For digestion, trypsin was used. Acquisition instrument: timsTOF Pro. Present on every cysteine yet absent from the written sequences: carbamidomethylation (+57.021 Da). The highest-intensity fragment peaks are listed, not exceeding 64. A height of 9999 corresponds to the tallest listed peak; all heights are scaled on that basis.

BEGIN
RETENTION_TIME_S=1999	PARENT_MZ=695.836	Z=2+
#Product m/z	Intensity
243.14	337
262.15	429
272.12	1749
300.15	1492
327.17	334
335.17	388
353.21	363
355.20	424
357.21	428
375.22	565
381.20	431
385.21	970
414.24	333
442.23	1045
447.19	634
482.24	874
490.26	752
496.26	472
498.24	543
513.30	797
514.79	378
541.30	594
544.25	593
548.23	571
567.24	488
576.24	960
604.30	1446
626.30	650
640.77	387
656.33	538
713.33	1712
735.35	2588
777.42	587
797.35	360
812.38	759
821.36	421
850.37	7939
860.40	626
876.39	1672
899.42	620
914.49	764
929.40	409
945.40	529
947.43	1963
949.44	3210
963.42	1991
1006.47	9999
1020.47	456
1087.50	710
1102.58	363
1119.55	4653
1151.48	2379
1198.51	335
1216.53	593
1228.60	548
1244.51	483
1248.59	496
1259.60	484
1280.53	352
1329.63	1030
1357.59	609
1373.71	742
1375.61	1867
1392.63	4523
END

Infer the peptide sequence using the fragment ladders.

The precursor m/z of 695.836 at charge 2+ translates to a neutral mass of 1389.657 Da.

From the C-terminus, the y series, with water plus one proton (19.018) as its origin:
y2 262.15: +243.13 = maybe D + K, or R + S; order not shown
y4 490.26: +228.11 = maybe D + L/I, or E + V, or M + P; order not shown
y5 604.30: +114.04 = N
y6 735.35: +131.05 = M
y7 850.37: +115.02 = D
y8 949.44: +99.07 = V
y9 1006.47: +57.03 = G
y10 1119.55: +113.08 = L/I
y11 1248.59: +129.04 = E
Intact peptide (MH+) less the final y ion: 142.07 = perhaps A + A

b series, N-terminal end first, starting from the mass of a proton (1.007):
b 272.12: +271.11 = maybe D + R; order not shown
b 385.21: +113.09 = L/I
b 442.23: +57.02 = G
b 541.30: +99.07 = V
b 656.33: +115.03 = D

Partial sequence: [142.07 Da]ELGVDMN[228.11 Da][243.13 Da]. Each L may be isoleucine.

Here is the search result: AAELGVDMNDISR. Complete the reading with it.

The gap of 142.07 is AA, calculated 142.074.
The gap of 228.11 is DI, calculated 228.111.
The gap of 243.13 is SR, calculated 243.133.
The whole peptide comes to 1389.656 Da, against 1389.657 measured.

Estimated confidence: 0.99
Identified fragments:
1006.47  y9
850.37  y7
1119.55  y10
949.44  y8
735.35  y6
272.12  b3
604.30  y5
442.23  b5
385.21  b4
513.30  a6
490.26  y4
541.30  b6
656.33  b7
1248.59  y11
262.15  y2
414.24  a5